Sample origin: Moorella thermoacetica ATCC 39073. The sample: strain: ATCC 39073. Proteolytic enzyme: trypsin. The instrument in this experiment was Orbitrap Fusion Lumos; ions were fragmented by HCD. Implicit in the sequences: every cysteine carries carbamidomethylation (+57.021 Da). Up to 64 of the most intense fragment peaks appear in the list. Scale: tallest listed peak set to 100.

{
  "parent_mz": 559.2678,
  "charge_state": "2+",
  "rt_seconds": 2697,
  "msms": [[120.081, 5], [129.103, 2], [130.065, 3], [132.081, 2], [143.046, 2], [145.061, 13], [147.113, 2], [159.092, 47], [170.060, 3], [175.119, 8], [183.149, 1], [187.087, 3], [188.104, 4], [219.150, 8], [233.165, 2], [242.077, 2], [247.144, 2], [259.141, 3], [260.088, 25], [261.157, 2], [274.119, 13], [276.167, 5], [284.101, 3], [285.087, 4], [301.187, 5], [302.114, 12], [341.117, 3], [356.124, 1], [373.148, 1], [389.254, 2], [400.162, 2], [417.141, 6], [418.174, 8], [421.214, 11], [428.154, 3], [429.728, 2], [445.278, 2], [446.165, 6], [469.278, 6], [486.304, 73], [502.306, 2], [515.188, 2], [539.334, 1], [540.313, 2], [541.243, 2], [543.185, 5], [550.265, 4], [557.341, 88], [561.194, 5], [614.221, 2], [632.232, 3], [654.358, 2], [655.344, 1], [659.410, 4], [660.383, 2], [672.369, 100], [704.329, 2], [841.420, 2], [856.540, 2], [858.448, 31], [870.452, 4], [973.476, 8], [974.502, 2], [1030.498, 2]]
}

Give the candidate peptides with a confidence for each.
  SGDWDAPITR [0.99]

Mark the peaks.
145.06 b2 | 159.09 immonium W | 175.12 y1 | 242.08 b3-H2O | 259.14 y2-NH3 | 260.09 b3 | 274.12 internal-DW-CO | 276.17 y2 | 302.11 internal-DW | 373.15 internal-WDA | 389.25 y3 | 417.14 internal-DWD | 418.17 a4 | 421.21 y7-NH3^2+ | 428.15 b4-H2O | 429.73 y7^2+ | 446.17 b4 | 469.28 y4-NH3 | 486.30 y4 | 539.33 y5-H2O | 540.31 y5-NH3 | 543.19 b5-H2O | 550.27 precursor-H2O^2+ | 557.34 y5 | 561.19 b5 | 614.22 b6-H2O | 632.23 b6 | 654.36 y6-H2O | 655.34 y6-NH3 | 672.37 y6 | 841.42 y7-NH3 | 858.45 y7 | 973.48 y8 | 1030.50 y9